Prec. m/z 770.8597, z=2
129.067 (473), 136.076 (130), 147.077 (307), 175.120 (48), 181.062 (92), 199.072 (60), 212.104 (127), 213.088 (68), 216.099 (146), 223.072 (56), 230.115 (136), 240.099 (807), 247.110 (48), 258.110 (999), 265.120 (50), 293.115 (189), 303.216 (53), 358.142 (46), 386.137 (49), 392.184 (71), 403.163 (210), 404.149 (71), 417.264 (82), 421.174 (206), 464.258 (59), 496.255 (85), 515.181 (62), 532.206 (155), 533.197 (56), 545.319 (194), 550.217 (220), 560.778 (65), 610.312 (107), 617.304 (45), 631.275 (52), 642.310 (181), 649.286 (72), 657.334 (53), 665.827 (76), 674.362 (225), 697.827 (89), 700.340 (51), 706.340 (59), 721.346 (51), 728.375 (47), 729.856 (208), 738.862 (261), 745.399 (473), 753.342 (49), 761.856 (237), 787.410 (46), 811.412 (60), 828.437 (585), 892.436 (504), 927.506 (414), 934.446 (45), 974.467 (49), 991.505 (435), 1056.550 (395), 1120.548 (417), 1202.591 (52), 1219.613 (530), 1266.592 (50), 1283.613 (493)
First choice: (ac)-SQYEVM(ox)AEQNRK, 0.75
Observed mass: 1539.705 Da
Peak labels:
  258.110 b2
  240.099 b2-H2O
  828.437 y7-CH4SO
  1219.613 y10-CH4SO
  892.436 y7
  1283.613 y10
  745.399 y6
  991.505 y8
  1120.548 y9
  927.506 y8-CH4SO
  1056.550 y9-CH4SO
  738.862 precursor-CH4SO²⁺
  761.856 precursor-H2O²⁺
  674.362 y5
  550.217 b4
  403.163 b3-H2O
  421.174 b3
  545.319 y4
  293.115 internal YE
  642.310 y10²⁺
  532.206 b4-H2O
  230.115 a2
  136.076 Imm-Y
  610.312 y10-CH4SO²⁺
  697.827 y11-NH3²⁺
  496.255 y8²⁺
  417.264 y3
  649.286 b5
  392.184 internal YEV
  404.149 b3-NH3
  560.778 y9²⁺
  706.340 y11²⁺
  464.258 y8-CH4SO²⁺
  657.334 y5-NH3
  303.216 y2
  631.275 b5-H2O
  265.120 internal YE-CO
  1266.592 y10-NH3
  247.110 internal VM(ox)
  728.375 y6-NH3

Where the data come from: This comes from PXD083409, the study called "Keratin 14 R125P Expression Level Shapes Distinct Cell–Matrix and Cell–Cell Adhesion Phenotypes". Biological source: Homo sapiens. The sample: material: integrin adhesion complexes from keratinocytes; time: 72 h culture; extract: DTBP-crosslinked integrin adhesion complex isolation, in-gel trypsin digestion. The digestion used trypsin. Measurements were performed with Q Exactive HF as the instrument.